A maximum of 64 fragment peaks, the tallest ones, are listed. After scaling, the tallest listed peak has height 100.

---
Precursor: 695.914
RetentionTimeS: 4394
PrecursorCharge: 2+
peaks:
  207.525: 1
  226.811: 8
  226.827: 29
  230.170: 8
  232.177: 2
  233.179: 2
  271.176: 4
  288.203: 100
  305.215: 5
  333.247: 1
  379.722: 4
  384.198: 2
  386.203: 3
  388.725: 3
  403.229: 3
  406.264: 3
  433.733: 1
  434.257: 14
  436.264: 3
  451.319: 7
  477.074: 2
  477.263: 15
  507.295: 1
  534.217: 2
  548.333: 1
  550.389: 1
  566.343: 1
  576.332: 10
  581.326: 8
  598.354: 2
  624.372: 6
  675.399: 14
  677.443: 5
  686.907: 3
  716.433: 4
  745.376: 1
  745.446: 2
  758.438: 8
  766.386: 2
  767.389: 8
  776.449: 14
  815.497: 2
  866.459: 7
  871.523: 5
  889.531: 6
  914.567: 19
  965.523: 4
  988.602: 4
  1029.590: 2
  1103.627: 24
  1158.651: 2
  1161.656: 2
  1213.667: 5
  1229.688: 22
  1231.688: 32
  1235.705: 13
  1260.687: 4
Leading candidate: (tmtpro)-GDVVTIVDLR
How sure: 99%
Could also be: none close
PTMs: a TMTpro tag on the N-terminus
Theoretical neutral mass: 1389.8152 Da
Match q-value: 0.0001
From protein: CheW2 protein (cheW2, Q6MJF0)
Location: 386-395
Order taken from the database: L9-R10
Matched peaks:
m/z 271.18: y(2)-NH3
m/z 288.20: y(2)
m/z 305.22: whole tag
m/z 386.20: y(3)-NH3
m/z 403.23: y(3)
m/z 477.26: b(2)
m/z 548.33: a(3)
m/z 576.33: b(3)
m/z 598.35: y(5)-NH3
m/z 675.40: b(4)
m/z 686.91: parent-H2O²⁺
m/z 716.43: y(6)
m/z 758.44: b(5)-H2O
m/z 776.45: b(5)
m/z 815.50: y(7)
m/z 871.52: b(6)-H2O
m/z 889.53: b(6)
m/z 914.57: y(8)
m/z 988.60: b(7)
m/z 1029.59: y(9)
m/z 1103.63: b(8)

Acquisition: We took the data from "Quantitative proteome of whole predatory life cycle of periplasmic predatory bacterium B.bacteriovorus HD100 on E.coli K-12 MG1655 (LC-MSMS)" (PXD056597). Species sampled: Bdellovibrio bacteriovorus HD100. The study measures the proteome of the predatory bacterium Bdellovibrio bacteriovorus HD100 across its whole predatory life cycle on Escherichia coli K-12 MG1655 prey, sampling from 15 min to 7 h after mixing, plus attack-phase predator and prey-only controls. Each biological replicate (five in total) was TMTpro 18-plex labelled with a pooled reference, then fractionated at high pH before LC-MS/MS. Sample conditions: strain: HD100 and K-12 MG1655; material: cell pellet; genotype: wild type; medium: Ca/HEPES buffer. Proteins were cut into peptides with trypsin. Data were collected on Orbitrap Fusion Lumos.